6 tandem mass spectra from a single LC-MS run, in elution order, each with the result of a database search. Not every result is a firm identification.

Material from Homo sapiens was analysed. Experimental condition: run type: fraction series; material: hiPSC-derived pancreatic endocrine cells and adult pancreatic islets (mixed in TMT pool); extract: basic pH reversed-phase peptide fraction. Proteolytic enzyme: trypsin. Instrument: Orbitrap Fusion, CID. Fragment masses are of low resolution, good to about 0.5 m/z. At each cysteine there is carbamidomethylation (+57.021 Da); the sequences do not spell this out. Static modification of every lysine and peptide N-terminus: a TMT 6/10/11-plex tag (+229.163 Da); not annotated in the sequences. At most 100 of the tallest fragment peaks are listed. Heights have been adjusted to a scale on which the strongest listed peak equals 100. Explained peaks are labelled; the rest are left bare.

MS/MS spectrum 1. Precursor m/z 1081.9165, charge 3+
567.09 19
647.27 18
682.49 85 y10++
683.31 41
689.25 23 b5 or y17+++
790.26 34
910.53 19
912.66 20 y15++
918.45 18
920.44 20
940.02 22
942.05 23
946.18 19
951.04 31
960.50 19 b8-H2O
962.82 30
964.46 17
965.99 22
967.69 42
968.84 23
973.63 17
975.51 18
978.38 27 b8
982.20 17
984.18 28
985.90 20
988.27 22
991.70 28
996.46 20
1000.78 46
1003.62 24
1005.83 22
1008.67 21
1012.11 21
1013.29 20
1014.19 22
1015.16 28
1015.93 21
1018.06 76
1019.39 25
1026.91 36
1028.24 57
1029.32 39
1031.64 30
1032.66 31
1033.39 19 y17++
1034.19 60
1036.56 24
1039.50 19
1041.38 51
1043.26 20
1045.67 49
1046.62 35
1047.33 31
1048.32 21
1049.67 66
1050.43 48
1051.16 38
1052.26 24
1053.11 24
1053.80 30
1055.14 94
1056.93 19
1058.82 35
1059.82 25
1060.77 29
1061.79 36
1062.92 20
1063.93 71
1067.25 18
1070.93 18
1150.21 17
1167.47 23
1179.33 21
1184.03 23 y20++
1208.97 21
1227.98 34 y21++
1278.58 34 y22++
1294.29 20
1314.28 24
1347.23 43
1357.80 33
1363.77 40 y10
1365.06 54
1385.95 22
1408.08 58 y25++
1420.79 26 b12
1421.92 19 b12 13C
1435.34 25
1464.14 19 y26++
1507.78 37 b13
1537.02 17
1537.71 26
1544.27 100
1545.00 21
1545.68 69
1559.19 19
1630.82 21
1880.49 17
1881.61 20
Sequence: SLTSATSTSNIQSSASQPPRPQQGQVK [probable]
Protein: Nucleosome-remodeling factor subunit BPTF (BPTF, Q12830)

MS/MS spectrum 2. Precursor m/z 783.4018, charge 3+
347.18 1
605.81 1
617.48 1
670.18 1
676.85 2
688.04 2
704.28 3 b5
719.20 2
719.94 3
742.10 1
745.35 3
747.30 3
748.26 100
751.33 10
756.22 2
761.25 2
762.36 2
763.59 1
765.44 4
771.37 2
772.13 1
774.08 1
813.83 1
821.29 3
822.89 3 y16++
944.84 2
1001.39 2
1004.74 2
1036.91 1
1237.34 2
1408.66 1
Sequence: SQATSPGQTNGDSSLEVLATR [probable]
Protein: PDZ and LIM domain protein 2 (PDLIM2, Q96JY6)

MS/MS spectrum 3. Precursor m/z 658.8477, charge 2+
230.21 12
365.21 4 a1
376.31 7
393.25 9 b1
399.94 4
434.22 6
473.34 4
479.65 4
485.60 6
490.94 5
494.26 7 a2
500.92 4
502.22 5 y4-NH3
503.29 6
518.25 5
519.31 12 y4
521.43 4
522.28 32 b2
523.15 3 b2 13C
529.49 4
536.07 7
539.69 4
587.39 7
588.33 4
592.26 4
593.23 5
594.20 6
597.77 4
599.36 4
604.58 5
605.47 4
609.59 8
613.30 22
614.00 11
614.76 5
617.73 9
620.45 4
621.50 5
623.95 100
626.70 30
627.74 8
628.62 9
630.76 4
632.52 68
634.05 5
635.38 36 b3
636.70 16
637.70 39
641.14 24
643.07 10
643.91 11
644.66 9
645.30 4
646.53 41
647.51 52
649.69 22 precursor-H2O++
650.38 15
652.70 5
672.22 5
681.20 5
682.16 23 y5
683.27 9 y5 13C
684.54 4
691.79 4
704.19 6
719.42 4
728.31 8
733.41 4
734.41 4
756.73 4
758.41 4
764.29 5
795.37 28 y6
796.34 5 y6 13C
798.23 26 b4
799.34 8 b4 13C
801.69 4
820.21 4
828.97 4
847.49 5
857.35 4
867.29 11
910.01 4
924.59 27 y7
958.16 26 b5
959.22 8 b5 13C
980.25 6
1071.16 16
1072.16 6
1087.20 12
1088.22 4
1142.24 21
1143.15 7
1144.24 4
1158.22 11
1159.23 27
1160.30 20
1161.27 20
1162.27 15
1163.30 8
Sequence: YELYCLAR [secure]
Protein: Protein KTI12 homolog (KTI12, Q96EK9)

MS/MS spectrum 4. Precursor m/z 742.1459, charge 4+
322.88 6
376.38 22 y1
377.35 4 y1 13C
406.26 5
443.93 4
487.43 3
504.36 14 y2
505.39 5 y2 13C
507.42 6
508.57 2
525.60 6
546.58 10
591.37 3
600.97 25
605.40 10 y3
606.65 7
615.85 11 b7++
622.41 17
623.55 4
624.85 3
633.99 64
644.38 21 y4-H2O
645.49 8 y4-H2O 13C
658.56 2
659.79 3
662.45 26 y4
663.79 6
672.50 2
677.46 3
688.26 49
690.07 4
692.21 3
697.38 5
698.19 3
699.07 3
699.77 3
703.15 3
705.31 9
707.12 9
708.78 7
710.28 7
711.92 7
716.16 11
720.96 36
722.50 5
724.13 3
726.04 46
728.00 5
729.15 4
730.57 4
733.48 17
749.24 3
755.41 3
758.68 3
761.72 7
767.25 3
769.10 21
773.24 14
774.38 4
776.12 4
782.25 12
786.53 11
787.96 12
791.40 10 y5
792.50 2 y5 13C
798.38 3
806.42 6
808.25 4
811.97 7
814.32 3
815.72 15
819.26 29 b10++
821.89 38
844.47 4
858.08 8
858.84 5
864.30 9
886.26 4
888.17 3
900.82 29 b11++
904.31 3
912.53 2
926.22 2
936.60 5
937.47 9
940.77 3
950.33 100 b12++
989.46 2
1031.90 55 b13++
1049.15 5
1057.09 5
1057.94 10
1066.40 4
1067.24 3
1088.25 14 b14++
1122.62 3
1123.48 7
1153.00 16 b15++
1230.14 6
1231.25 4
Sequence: KMQASPEYQDYVYLEGTQK [secure]
Protein: Rho GTPase-activating protein 35 (ARHGAP35, Q9NRY4)

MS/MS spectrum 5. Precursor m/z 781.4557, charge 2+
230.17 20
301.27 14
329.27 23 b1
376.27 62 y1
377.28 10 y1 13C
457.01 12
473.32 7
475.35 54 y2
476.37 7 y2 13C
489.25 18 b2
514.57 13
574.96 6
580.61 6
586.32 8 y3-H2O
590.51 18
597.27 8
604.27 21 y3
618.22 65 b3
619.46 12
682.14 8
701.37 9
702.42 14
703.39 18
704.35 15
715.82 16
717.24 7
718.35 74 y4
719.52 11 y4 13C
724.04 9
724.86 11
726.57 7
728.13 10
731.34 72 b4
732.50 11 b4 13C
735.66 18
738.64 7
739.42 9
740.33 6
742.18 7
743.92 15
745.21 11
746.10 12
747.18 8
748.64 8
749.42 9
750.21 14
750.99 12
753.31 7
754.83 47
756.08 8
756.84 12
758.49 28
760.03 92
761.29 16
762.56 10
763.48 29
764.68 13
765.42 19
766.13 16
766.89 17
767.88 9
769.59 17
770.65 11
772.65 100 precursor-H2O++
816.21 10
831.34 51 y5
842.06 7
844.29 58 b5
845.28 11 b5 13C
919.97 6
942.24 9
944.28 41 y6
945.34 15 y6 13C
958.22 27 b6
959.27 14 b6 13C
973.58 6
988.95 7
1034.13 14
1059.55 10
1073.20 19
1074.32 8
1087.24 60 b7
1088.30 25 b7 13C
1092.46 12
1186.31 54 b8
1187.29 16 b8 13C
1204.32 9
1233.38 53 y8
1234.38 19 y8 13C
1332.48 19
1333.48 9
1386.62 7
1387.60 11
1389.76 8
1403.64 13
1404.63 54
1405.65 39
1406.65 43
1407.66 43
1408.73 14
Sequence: VCELINEVK [secure]
Protein: Zinc finger protein 618 (ZNF618, Q5T7W0)

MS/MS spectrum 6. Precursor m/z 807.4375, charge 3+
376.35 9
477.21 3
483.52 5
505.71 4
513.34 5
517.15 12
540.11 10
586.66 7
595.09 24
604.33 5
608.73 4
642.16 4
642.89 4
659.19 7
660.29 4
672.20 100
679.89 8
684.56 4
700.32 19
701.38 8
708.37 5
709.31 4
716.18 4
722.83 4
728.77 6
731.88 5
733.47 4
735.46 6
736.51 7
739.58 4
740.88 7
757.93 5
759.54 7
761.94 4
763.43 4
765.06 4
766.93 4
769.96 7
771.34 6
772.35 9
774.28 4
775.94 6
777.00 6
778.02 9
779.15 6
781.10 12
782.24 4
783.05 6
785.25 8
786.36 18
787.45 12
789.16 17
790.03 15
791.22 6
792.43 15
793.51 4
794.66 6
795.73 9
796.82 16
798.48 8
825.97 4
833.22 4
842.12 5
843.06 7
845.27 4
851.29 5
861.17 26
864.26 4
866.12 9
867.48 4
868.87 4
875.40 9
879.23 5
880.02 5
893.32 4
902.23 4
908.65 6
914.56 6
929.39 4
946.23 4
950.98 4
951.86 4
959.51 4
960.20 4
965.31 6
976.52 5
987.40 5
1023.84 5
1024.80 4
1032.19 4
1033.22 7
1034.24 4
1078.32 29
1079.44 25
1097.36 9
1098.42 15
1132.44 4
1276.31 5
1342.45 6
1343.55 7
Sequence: no confident match